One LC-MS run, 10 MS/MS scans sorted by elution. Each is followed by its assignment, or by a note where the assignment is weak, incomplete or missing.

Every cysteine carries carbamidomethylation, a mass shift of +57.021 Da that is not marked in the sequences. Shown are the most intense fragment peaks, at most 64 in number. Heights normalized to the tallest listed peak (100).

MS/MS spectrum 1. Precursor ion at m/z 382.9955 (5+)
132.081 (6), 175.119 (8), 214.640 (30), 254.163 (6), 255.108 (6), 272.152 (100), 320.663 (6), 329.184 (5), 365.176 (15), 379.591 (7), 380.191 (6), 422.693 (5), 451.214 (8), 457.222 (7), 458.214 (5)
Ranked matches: unknown
Neutral mass: 1909.941 Da

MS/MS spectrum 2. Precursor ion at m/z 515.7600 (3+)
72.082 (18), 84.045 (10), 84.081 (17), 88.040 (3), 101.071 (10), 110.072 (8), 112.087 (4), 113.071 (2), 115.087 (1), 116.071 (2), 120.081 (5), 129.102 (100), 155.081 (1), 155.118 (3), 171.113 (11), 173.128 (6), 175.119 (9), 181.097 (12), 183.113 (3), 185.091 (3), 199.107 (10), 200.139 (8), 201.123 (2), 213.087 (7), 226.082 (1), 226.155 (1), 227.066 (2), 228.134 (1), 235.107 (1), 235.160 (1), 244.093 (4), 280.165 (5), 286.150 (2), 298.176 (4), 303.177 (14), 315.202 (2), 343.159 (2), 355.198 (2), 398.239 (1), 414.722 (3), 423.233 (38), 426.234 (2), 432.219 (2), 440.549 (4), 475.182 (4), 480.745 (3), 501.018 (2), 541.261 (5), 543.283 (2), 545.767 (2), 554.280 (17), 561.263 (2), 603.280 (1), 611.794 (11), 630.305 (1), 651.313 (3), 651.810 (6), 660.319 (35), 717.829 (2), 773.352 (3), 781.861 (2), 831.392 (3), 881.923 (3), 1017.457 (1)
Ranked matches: no confident match
Neutral mass: 1544.258 Da

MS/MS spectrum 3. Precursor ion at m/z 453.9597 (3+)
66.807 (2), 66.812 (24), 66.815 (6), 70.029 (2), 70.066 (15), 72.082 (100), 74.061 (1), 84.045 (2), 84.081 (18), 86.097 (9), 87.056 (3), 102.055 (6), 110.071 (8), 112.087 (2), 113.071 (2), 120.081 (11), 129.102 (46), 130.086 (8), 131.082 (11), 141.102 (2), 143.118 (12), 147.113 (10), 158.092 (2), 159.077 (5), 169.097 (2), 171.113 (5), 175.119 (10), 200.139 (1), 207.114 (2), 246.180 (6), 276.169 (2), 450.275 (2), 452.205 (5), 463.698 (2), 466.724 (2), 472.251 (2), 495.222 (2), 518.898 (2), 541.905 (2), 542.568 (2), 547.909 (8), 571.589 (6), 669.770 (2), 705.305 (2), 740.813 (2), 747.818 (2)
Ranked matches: no reliable match
Neutral mass: 1358.857 Da

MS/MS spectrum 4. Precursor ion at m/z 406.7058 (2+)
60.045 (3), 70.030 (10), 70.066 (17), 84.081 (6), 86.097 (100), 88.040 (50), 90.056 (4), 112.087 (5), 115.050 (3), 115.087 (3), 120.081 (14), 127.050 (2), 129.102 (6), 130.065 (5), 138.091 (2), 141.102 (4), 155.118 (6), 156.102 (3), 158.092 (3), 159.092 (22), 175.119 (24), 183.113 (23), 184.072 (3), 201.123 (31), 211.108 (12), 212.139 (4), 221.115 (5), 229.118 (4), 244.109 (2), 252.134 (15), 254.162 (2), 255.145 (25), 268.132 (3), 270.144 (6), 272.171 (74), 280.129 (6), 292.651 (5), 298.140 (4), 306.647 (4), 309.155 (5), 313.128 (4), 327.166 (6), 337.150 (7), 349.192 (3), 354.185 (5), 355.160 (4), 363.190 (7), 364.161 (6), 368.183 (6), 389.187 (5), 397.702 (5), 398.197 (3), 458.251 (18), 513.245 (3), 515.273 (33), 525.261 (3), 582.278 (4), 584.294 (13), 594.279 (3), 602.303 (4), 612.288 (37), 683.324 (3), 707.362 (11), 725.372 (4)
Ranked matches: no peptide assigned
Neutral mass: 811.397 Da

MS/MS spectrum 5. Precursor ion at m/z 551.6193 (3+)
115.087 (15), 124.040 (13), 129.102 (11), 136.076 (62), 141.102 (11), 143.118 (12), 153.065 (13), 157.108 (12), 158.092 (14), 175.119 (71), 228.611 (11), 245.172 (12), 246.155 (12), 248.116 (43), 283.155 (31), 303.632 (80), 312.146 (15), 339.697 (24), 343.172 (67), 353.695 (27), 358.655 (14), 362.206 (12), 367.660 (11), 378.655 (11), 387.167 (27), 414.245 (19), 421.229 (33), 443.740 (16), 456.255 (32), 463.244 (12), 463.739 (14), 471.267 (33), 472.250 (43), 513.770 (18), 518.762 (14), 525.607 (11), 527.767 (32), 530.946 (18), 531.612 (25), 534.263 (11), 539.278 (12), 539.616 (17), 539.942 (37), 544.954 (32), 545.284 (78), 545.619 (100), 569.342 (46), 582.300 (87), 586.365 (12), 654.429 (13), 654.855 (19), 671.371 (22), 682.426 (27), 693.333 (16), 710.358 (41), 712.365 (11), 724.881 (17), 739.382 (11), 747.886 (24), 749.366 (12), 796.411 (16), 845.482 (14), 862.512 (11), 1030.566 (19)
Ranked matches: not identified
Neutral mass: 1651.836 Da

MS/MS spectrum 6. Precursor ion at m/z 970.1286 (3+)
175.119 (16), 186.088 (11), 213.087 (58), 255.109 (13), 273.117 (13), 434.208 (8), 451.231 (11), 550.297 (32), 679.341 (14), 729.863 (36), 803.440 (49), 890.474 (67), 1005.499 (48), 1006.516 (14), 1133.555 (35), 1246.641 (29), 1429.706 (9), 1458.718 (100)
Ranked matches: not identified
Neutral mass: 2907.364 Da
Seems to contain ions of: ANSASANDLYNNLTPDLQDSPGVVFER [z=3] - y1 175.119, b2 186.088, b3 273.117, y3 451.231, y4 550.297, y7 803.440, y8 890.474, y9 1005.499, y10 1133.555, y11 1246.641, y13 1458.718

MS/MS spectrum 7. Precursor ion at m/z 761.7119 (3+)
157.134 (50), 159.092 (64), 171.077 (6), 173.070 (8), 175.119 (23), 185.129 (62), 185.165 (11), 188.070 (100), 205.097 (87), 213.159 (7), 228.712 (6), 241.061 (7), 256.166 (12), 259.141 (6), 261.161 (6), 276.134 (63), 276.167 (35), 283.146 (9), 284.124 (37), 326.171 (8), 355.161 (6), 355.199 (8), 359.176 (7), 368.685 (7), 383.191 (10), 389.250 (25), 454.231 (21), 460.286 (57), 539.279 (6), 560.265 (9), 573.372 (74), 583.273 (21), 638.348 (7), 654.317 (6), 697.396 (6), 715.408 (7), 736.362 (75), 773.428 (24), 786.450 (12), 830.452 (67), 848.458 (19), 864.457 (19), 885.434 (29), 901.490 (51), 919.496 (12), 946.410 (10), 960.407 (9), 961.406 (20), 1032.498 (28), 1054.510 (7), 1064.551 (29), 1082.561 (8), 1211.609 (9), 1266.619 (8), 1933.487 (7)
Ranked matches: unknown
Neutral mass: 2282.114 Da

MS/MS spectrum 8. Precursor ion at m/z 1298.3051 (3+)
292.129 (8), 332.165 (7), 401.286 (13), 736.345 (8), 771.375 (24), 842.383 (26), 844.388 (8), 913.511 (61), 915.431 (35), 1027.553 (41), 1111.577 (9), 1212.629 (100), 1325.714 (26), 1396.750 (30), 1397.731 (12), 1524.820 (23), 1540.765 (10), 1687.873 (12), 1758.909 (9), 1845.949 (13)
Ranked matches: not identified
Neutral mass: 3891.893 Da

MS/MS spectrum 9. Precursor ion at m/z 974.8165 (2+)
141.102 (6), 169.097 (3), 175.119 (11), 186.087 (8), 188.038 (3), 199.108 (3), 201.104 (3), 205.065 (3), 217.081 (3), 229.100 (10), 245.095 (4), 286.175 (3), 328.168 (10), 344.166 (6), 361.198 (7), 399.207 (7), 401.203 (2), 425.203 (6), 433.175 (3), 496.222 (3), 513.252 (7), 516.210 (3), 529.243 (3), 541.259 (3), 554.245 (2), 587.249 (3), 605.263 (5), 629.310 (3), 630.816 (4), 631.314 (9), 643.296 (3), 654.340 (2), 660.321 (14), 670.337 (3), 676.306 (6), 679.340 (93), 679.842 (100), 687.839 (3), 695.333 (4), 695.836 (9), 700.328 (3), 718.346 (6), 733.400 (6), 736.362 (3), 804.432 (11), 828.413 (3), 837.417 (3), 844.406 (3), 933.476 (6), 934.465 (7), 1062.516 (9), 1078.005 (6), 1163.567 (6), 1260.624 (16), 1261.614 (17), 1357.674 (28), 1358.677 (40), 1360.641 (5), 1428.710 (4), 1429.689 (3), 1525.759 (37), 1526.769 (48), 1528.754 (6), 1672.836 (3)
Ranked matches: no confident match
Neutral mass: 1947.618 Da
Seems to contain ions of: GM[+15.9949]DTLALPM[+15.9949]VANFPAPPTEEASTAIWR [z=3] - y1 175.119, b2 205.065, y2 361.198, b6 605.263, b7 718.346, y6 733.400, y7 804.432, y8 933.476, y9 1062.516, y10 1163.567, y11 1260.624, y12 1357.674, y13 1428.710, y14 1525.759, y15 1672.836

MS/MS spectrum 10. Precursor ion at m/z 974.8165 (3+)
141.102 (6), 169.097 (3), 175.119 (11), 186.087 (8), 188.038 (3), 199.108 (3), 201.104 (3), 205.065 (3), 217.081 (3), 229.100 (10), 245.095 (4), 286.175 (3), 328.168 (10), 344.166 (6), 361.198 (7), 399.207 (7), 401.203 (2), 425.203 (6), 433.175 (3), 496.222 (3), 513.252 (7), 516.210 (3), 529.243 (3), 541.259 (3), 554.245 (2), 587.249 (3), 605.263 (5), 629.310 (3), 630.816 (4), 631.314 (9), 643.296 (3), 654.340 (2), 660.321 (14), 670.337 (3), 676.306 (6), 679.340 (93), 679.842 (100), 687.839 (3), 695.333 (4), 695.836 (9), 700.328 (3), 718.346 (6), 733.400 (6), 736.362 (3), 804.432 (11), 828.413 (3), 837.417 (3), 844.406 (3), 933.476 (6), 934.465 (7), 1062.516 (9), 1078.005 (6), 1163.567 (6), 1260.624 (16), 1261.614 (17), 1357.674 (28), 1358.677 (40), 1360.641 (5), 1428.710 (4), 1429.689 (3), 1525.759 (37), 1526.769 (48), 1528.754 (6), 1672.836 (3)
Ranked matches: unknown
Neutral mass: 2921.428 Da
Seems to contain ions of: GM[+15.9949]DTLALPM[+15.9949]VANFPAPPTEEASTAIWR [z=3] - y1 175.119, b2 205.065, y2 361.198, b6 605.263, b7 718.346, y6 733.400, y7 804.432, y8 933.476, y9 1062.516, y10 1163.567, y11 1260.624, y12 1357.674, y13 1428.710, y14 1525.759, y15 1672.836

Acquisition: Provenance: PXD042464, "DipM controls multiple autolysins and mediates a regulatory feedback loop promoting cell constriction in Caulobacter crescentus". Species: Caulobacter vibrioides. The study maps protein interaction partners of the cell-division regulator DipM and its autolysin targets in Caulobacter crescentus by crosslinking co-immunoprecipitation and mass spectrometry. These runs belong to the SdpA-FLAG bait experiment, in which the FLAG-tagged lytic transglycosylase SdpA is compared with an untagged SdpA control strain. Recorded for this sample: strain: NA1000 derivative; material: cells; extract: anti-FLAG co-immunoprecipitation after formaldehyde crosslinking. Cleavage enzyme: trypsin. MS/MS on Q Exactive Plus, fragmentation by HCD.